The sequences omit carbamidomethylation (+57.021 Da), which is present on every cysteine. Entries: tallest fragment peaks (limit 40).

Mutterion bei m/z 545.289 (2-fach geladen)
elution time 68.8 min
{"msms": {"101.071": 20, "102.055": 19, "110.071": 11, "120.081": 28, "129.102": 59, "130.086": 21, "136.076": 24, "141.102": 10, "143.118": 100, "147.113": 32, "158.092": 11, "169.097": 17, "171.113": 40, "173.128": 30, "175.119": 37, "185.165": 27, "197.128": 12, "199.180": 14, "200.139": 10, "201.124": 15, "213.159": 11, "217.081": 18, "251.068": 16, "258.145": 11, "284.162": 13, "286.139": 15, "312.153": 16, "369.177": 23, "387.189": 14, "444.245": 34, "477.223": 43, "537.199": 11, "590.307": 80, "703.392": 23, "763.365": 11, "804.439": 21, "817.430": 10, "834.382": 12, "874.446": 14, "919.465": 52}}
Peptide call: AVDTIIGNMR
Certainty: 0.99
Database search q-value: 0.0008; Organism: Chlorella vulgaris; Measured neutral mass: 1088.563 Da
Annotated peaks:
175.119 → y1+
477.223 → y4+
590.307 → y5+
703.392 → y6+
804.439 → y7+
919.465 → y8+
171.113 → b2+
286.139 → b3+
387.189 → b4+
158.092 → y1-NH3+
369.177 → b4-H2O+
143.118 → a2+
258.145 → a3+
217.081 → internal-DT

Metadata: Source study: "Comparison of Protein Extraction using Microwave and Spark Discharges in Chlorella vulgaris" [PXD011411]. Taxon: Chlorella vulgaris. The study compares protein extraction from the green alga Chlorella vulgaris by classical microwave treatment and by a self-developed spark discharge (plasma), and looks at protein modifications to judge which method is gentler. Proteins were recovered from the supernatant and the pellet, processed either directly after treatment or after 2 h incubation on ice. Protease used: trypsin. These are HCD spectra acquired on Q Exactive.